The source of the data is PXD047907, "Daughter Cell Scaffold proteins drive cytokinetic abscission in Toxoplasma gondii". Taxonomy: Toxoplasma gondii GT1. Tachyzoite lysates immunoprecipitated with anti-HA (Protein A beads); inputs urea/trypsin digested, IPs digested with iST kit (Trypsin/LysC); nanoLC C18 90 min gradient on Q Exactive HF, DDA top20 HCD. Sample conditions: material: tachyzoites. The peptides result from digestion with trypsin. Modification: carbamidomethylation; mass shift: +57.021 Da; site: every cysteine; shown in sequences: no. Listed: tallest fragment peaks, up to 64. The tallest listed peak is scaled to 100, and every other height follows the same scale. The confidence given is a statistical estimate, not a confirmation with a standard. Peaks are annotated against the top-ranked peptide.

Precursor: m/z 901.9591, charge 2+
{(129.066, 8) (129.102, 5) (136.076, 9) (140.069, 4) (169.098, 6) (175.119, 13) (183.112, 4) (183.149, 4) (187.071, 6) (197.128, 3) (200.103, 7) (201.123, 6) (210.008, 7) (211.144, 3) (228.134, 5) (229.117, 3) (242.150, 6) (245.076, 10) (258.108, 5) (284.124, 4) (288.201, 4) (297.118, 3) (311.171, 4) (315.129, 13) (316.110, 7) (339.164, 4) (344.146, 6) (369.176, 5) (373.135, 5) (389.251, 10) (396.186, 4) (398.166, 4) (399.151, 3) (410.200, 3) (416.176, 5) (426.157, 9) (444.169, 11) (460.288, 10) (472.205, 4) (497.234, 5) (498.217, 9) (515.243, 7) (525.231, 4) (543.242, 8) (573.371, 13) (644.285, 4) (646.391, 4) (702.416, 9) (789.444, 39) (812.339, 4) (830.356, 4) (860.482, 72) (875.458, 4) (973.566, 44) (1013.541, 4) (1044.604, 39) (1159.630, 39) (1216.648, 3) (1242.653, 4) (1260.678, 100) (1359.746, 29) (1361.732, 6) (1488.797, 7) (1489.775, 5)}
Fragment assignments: 175.119 = y(1) +R | 288.201 = y(2) +L | 389.251 = y(3) +T | 460.288 = y(4) +A | 573.371 = y(5) +L | 702.416 = y(6) +E | 789.444 = y(7) +S | 860.482 = y(8) +A | 973.566 = y(9) +L | 1044.604 = y(10) +A | 1159.630 = y(11) +D | 1260.678 = y(12) +T | 1359.746 = y(13) +V | 1488.797 = y(14) +E | 129.066 = b(2) +GA | 200.103 = b(3) +A | 315.129 = b(4) +D | 444.169 = b(5) +E | 543.242 = b(6) +V | 644.285 = b(7) +T | 830.356 = b(9) +DA | 297.118 = b(4)-H2O | 426.157 = b(5)-H2O | 525.231 = b(6)-H2O | 812.339 = b(9)-H2O | 416.176 = a(5) | 515.243 = a(6) | 183.112 = internal VT-H2O | 187.071 = internal AD | 201.123 = internal VT | 229.117 = internal EV | 245.076 = internal DE | 258.108 = internal AAD | 344.146 = internal DEV
Interpretation: GAADEVTDALASELATLR
Match confidence: 0.99
PTMs: none
Formula: C75H127N21O30
Mass error: -1.2 ppm
Explained intensity: 79%
Backbone bonds with an ion: 16 of 17
Protein: THUMP domain-containing protein (TGGT1_233830, S7WCP0)
Protein positions: 73-90
Taxon: Toxoplasma gondii
Neutral mass: 1801.904 Da